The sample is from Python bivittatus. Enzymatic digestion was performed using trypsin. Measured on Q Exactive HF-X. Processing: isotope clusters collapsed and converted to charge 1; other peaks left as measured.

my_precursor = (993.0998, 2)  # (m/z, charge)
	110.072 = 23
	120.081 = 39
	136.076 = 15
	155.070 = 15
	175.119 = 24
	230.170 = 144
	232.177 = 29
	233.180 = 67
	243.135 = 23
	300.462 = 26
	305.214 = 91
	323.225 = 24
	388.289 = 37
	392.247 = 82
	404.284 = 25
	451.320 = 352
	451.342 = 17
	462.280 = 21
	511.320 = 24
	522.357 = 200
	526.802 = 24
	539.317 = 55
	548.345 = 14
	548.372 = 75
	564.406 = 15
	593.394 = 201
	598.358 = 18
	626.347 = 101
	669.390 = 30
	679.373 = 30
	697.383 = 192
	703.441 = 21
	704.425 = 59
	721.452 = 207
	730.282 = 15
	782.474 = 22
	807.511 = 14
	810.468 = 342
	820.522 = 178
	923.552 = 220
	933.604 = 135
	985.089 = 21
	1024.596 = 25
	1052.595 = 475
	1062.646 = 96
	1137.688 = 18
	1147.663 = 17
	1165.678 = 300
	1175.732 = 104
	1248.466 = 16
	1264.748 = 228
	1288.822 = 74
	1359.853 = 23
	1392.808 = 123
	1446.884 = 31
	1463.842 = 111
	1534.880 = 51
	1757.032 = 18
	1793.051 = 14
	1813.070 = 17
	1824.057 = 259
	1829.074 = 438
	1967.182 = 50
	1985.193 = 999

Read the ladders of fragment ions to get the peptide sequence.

Neutral mass 1984.185 Da (precursor m/z 993.0998, 2+).

Start at 19.018 (water plus a proton) and follow the y series from the C-terminus:
y1 451.320: +432.302 = K(+304.21)
y2 522.357: +71.037 = A
y3 593.394: +71.037 = A
y4 721.452: +128.058 = Q
y5 820.522: +99.070 = V
y6 933.604: +113.082 = L/I
y7 1062.646: +129.042 = E
y8 1175.732: +113.086 = L/I
y9 1288.822: +113.090 = L/I
y10 1359.853: +71.031 = A
y11 1446.884: +87.031 = S
Remainder from the last y ion to MH+: 538.31 = a gap that may be A + Y, or F + S, or H + P, after taking off the terminal +304.21 (this step gives no order)

b ions: N-terminus first, starting mass one proton (1.007):
b1 392.247: +391.240 = S with the terminal +304.21
b2 539.317: +147.070 = F
b3 626.347: +87.030 = S
b4 697.383: +71.036 = A
b5 810.468: +113.085 = L/I
b6 923.552: +113.084 = L/I
b7 1052.595: +129.043 = E
b8 1165.678: +113.083 = L/I
b9 1264.748: +99.070 = V
b10 1392.808: +128.060 = Q
b11 1463.842: +71.034 = A
b12 1534.880: +71.038 = A
Whole peptide (MH+, less water) minus the last b ion: 432.30 = K(+304.21)

Match: [TMTpro]-SFSALLELVQAAK[TMTpro], calculated mass 1984.185 Da. The mass differences alone cannot distinguish L from I.

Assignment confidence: 99%
Marked peaks: 120.081 -> immonium F | 243.135 -> LE internal | 305.214 -> cleaved tag | 392.247 -> b1 | 451.320 -> y1 | 511.320 -> a2 | 522.357 -> y2 | 539.317 -> b2 | 593.394 -> y3 | 598.358 -> a3 | 626.347 -> b3 | 669.390 -> a4 | 679.373 -> b4-H2O | 697.383 -> b4 | 703.441 -> y4-H2O | 704.425 -> y4-NH3 | 721.452 -> y4 | 782.474 -> a5 | 810.468 -> b5 | 820.522 -> y5 | 923.552 -> b6 | 933.604 -> y6 | 1024.596 -> a7 | 1052.595 -> b7 | 1062.646 -> y7 | 1137.688 -> a8 | 1147.663 -> b8-H2O | 1165.678 -> b8 | 1175.732 -> y8 | 1264.748 -> b9 | 1288.822 -> y9 | 1359.853 -> y10 | 1392.808 -> b10 | 1446.884 -> y11 | 1463.842 -> b11 | 1534.880 -> b12 | 1985.193 -> p